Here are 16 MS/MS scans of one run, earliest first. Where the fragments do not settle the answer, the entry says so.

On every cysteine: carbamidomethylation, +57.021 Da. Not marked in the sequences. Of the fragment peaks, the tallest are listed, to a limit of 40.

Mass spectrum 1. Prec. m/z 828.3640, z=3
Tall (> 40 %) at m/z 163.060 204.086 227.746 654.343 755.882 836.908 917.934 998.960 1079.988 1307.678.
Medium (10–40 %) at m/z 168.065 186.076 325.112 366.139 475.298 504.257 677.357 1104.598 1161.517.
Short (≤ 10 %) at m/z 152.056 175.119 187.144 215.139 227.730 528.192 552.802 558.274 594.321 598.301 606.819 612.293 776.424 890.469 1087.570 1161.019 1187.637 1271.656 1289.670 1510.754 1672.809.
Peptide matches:
#1 ITNVSDATKR plus an N-glycan near 1378 Da; its composition is open (90%)
Fragment annotation: Y1 at 1307.678 | Y1^2+ at 654.343 | HexNAc oxonium at 204.086 | Y3^2+ at 836.908 | Y2^2+ at 755.882 | Y5^2+ at 998.960 | Y4^2+ at 917.934 | HexNAc-2H2O oxonium at 168.065 | Y2^3+ at 504.257 | Y0 at 1104.598 | HexHexNAc oxonium at 366.139 | HexNAc-H2O oxonium at 186.076 | y6 at 677.357 | y4 at 475.298 | Y0^2+ at 552.802 | y1 at 175.119 | Y3^3+ at 558.274 | b6-H2O at 612.293 | Y3 at 1672.809 | Y2 at 1510.754 | y8 at 890.469 | y7 at 776.424 | Hex2HexNAc oxonium at 528.192 | b2 at 215.139 | a2 at 187.144

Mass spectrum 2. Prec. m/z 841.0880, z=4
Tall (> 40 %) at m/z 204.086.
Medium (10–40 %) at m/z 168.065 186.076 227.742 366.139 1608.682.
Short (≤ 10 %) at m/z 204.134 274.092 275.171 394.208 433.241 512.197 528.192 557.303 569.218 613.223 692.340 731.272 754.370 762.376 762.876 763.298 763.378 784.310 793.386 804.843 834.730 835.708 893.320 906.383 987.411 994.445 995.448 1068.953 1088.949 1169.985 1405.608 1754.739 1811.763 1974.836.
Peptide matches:
#1 DYGNYTCVATNK with an N-glycan of about 1956 Da, composition not settled (90%)
Fragment annotation: HexNAc oxonium at 204.086 | HexNAc-2H2O oxonium at 168.065 | HexHexNAc oxonium at 366.139 | HexNAc-H2O oxonium at 186.076 | Y1 at 1608.682 | Y0 at 1405.608 | HexHexNAcFuc oxonium at 512.197 | Y1+Fuc at 1754.739 | Y1^2+ at 804.843 | Y2^2+ at 906.383 | Y2 at 1811.763 | y7 at 793.386 | Hex2HexNAc oxonium at 528.192 | b5 at 613.223 | y6 at 692.340 | y4 at 433.241 | Y3^2+ at 987.411

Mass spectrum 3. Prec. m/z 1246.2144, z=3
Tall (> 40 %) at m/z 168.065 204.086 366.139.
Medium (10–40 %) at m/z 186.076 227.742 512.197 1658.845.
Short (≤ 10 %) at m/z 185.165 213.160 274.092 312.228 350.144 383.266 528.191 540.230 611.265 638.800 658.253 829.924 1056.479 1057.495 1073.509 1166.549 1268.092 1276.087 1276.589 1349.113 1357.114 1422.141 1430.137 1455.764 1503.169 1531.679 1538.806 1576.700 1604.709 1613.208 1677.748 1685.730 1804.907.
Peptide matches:
#1 VLVAPPSEEANTTK with an N-glycan of about 2280 Da, composition not settled, taking the precursor as the M+1 isotope peak (90%)
Fragment annotation: HexNAc oxonium at 204.086 | HexHexNAc oxonium at 366.139 | HexNAc-2H2O oxonium at 168.065 | HexNAc-H2O oxonium at 186.076 | HexHexNAcFuc oxonium at 512.197 | Y1 at 1658.845 | Y1+Fuc at 1804.907 | Y0 at 1455.764 | y10 at 1073.509 | Hex2HexNAc oxonium at 528.191 | b2 at 213.160 | y10-NH3 at 1056.479 | Y1^2+ at 829.924 | b3 at 312.228 | internal PPSEEA at 611.265 | a2 at 185.165 | b4 at 383.266 | internal PPSEE at 540.230

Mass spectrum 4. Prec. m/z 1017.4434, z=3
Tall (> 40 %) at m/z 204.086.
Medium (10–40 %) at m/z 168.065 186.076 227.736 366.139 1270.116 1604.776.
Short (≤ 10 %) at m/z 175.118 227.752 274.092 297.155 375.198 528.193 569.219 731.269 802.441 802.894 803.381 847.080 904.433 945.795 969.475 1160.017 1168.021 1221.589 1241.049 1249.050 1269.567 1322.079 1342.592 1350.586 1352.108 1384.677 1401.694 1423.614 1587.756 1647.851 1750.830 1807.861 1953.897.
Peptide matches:
#1 QELN(HexNAc5Hex3Fuc1)DSLQVAER via the M+1 peak (90%)
Calculated mass: 3048.3028 Da
Fragment annotation: HexNAc oxonium at 204.086 | HexNAc-H2O oxonium at 186.076 | HexNAc-2H2O oxonium at 168.065 | HexHexNAc oxonium at 366.139 | Y1 at 1604.776 | Y1+Fuc at 1750.830 | y7 at 802.441 | Y2^2+ at 904.433 | y1 at 175.118 | Y0 at 1401.694 | Y2 at 1807.861 | Y1^2+ at 802.894 | Hex2HexNAc oxonium at 528.193 | y3 at 375.198 | Y2+Fuc at 1953.897

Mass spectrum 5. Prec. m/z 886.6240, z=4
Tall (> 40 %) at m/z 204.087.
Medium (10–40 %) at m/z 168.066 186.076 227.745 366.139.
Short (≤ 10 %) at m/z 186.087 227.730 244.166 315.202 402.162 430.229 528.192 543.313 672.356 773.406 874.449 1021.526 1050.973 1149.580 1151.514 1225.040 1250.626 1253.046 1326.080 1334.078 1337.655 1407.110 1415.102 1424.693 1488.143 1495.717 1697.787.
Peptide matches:
#1 GTNESDASSTQFTTEIDAPK carrying about 1445 Da of N-glycan of unsettled composition (90%)
Fragment annotation: HexNAc oxonium at 204.087 | HexNAc-H2O oxonium at 186.076 | HexNAc-2H2O oxonium at 168.066 | HexHexNAc oxonium at 366.139 | Y1^2+ at 1151.514 | y2 at 244.166 | Y3^2+ at 1334.078 | Y4^2+ at 1415.102 | Y2^2+ at 1253.046 | y8 at 874.449 | y4 at 430.229 | y5 at 543.313 | y9 at 1021.526 | y13 at 1424.693 | y3 at 315.202 | Y2+Fuc^2+ at 1326.080 | y12 at 1337.655 | Hex2HexNAc oxonium at 528.192 | y16 at 1697.787 | y7 at 773.406 | y6 at 672.356 | y14 at 1495.717 | y11 at 1250.626 | y10 at 1149.580 | b4 at 402.162

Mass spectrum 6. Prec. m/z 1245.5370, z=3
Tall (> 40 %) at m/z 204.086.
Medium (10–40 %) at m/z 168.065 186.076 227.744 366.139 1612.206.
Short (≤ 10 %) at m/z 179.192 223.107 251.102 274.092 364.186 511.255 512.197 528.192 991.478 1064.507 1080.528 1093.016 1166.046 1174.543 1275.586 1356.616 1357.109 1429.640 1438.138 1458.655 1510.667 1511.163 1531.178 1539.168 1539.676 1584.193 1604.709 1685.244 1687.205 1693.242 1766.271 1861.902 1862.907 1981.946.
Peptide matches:
#1 SYIFIYDGNKNSTTR carrying about 1956 Da of N-glycan of unsettled composition (90%)
Fragment annotation: HexNAc oxonium at 204.086 | HexHexNAc oxonium at 366.139 | HexNAc-2H2O oxonium at 168.065 | HexNAc-H2O oxonium at 186.076 | HexHexNAcFuc oxonium at 512.197 | Y1 at 1981.946 | Y1^2+ at 991.478 | Y2^2+ at 1093.016 | b3 at 364.186 | b2 at 251.102 | Y2+Fuc^2+ at 1166.046 | a2 at 223.107 | b4 at 511.255 | Y1+Fuc^2+ at 1064.507 | Hex2HexNAc oxonium at 528.192

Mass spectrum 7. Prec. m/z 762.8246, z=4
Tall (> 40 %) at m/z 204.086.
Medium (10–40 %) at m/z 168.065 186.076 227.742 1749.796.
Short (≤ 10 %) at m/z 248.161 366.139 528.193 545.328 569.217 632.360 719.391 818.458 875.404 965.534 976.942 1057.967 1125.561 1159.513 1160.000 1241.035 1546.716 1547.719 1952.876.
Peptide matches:
#1 GN(HexNAc5Hex3)YSCFVSSPSITK (90%)
Calculated mass: 3047.2687 Da
Fragment annotation: HexNAc oxonium at 204.086 | HexNAc-H2O oxonium at 186.076 | HexNAc-2H2O oxonium at 168.065 | Y1 at 1749.796 | HexHexNAc oxonium at 366.139 | y7 at 719.391 | Y1^2+ at 875.404 | y5 at 545.328 | Y2^2+ at 976.942 | Y0 iso1 at 1547.719 | Y0 at 1546.716 | y6 at 632.360 | Y3^2+ at 1057.967 | Y2 at 1952.876 | y8 at 818.458 | y2 at 248.161 | Hex2HexNAc oxonium at 528.193 | y9 at 965.534 | y10 at 1125.561

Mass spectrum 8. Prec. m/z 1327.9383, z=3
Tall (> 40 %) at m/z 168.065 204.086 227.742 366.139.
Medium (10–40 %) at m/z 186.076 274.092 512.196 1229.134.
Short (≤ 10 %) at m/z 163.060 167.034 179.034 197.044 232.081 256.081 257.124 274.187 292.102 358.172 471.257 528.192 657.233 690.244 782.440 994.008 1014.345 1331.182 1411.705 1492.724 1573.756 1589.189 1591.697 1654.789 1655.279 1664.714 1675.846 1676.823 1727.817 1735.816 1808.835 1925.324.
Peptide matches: none found

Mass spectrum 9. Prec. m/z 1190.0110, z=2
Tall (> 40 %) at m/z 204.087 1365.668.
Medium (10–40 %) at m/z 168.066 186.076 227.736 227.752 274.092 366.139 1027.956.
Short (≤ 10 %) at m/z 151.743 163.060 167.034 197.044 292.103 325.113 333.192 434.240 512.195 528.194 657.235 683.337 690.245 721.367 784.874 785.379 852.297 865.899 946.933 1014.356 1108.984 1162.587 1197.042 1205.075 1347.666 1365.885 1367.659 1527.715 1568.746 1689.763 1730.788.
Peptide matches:
#1 VINDTWTWK plus an N-glycan near 1216 Da; its composition is open (90%)
Fragment annotation: HexNAc oxonium at 204.087 | Y1 at 1365.668 | HexNAc-2H2O oxonium at 168.066 | HexHexNAc oxonium at 366.139 | HexNAc-H2O oxonium at 186.076 | Y5^2+ at 1027.956 | Y4^2+ at 946.933 | Y2^2+ iso1 at 785.379 | Hex2HexNAc oxonium at 528.194 | Y2^2+ at 784.874 | Y0 at 1162.587 | Y2 at 1568.746 | Y3^2+ at 865.899 | y3 at 434.240 | y5 at 721.367 | Y3 at 1730.788 | y2 at 333.192 | Y1^2+ at 683.337

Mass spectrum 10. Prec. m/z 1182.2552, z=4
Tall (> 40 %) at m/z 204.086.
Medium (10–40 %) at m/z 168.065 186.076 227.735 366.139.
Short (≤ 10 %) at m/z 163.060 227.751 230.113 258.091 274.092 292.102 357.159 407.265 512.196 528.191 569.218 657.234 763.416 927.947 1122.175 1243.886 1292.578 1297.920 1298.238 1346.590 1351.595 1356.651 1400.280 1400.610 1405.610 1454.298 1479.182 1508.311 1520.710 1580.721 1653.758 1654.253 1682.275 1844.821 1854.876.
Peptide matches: no confident match

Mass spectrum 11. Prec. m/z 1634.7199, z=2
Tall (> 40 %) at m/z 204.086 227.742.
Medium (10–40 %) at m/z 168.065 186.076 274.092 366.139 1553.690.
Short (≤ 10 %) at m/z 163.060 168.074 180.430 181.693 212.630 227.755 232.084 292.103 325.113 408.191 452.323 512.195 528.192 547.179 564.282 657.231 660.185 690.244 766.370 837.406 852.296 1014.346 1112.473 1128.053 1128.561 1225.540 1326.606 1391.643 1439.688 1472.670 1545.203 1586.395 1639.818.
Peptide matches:
#1 AQNVSILTLCDATTGVCTK with an N-glycan of about 1216 Da, composition not settled (90%)
Fragment annotation: HexNAc oxonium at 204.086 | HexNAc-2H2O oxonium at 168.065 | HexHexNAc oxonium at 366.139 | HexNAc-H2O oxonium at 186.076 | Hex2HexNAc oxonium at 528.192 | Y5^2+ at 1472.670 | y12 at 1326.606 | y10 at 1112.473 | y3 at 408.191 | Y4^2+ at 1391.643 | y13 at 1439.688 | Y1^2+ iso1 at 1128.561 | y5 at 564.282 | y15 at 1639.818 | y8 at 837.406 | Y1^2+ at 1128.053 | y7 at 766.370

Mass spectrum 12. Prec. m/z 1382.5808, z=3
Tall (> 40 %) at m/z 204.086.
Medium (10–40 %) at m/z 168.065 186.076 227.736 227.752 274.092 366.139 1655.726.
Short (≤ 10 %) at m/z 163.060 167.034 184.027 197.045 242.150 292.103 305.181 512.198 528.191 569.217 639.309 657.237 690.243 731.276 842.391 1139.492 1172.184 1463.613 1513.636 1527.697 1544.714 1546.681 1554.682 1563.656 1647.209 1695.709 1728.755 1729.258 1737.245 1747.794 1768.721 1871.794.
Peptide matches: no confident match

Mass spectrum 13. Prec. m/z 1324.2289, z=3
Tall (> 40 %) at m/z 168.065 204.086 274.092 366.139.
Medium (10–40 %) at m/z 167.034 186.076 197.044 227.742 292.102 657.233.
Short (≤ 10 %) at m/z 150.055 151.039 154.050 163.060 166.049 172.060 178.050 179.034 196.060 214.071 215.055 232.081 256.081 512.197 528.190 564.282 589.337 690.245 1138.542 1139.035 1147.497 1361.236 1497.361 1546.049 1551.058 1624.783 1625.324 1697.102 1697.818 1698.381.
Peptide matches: no reliable match

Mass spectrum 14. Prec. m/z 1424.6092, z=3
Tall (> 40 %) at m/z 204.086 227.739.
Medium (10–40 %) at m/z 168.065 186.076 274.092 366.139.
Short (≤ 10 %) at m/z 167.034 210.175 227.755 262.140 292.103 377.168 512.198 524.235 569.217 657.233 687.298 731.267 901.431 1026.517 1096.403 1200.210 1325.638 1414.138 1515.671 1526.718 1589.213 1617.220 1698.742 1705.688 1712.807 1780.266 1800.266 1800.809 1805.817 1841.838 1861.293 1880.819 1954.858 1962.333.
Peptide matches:
#1 VDQNDNTSLQWSNPAQQTLYFDDK carrying about 1445 Da of N-glycan of unsettled composition (90%)
Fragment annotation: HexNAc oxonium at 204.086 | HexNAc-2H2O oxonium at 168.065 | HexNAc-H2O oxonium at 186.076 | HexHexNAc oxonium at 366.139 | Y1^2+ at 1515.671 | y5 at 687.298 | y11 at 1325.638 | y4 at 524.235 | Y2^2+ at 1617.220 | y13 at 1526.718 | y7 at 901.431 | Y0^2+ at 1414.138 | y2 at 262.140 | HexHexNAcFuc oxonium at 512.198 | y14 at 1712.807 | y3 at 377.168

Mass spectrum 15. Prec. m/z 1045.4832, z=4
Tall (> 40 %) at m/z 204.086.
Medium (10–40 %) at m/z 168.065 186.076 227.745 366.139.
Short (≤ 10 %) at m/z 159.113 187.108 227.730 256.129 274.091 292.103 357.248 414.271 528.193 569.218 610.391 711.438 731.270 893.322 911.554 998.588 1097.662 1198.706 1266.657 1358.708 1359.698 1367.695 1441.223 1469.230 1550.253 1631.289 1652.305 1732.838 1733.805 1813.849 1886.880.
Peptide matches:
#1 SVSVAAGDSATLNCTVSSLTPVGPIK, glycosylated (about 1648 Da of glycan, composition uncertain) (90%)
Fragment annotation: HexNAc oxonium at 204.086 | HexNAc-H2O oxonium at 186.076 | HexNAc-2H2O oxonium at 168.065 | HexHexNAc oxonium at 366.139 | y6 at 610.391 | y7 at 711.438 | Y1^2+ at 1367.695 | y10 at 998.588 | y4 at 414.271 | y9 at 911.554 | Y3^2+ at 1550.253 | Y2^2+ at 1469.230 | Hex2HexNAc oxonium at 528.193 | y11 at 1097.662 | b3-H2O at 256.129 | y12 at 1198.706 | b2 at 187.108 | y3 at 357.248 | Y4^2+ at 1631.289 | a2 at 159.113

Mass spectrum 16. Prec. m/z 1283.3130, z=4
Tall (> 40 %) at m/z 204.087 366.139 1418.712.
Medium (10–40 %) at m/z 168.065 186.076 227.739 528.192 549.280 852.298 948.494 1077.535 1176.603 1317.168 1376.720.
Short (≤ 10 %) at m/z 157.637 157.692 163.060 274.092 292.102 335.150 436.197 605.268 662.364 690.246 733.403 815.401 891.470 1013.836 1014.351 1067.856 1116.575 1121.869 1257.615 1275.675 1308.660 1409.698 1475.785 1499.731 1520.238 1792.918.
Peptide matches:
#1 GSQGQFPLTQNVTVVEGGTAILTCR plus an N-glycan near 2497 Da; its composition is open (90%)
Fragment annotation: HexNAc oxonium at 204.087 | Y1^2+ at 1418.712 | HexHexNAc oxonium at 366.139 | HexNAc-2H2O oxonium at 168.065 | y11 at 1176.603 | HexNAc-H2O oxonium at 186.076 | y10 at 1077.535 | y9 at 948.494 | Hex2HexNAc oxonium at 528.192 | y13 at 1376.720 | y4 at 549.280 | Y0^2+ at 1317.168 | y3 at 436.197 | b6 at 605.268 | y5 at 662.364 | y12 at 1275.675 | y6 at 733.403 | Y2^3+ at 1013.836 | y8 at 891.470 | y14 at 1475.785 | y2 at 335.150 | Y3^3+ at 1067.856 | Y2^2+ at 1520.238 | b8 at 815.401 | b12 at 1257.615 | Y4^3+ at 1121.869

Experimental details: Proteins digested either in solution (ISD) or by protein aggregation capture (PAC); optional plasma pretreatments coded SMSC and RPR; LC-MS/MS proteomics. The peptides result from digestion with trypsin. Fragmentation was carried out by HCD.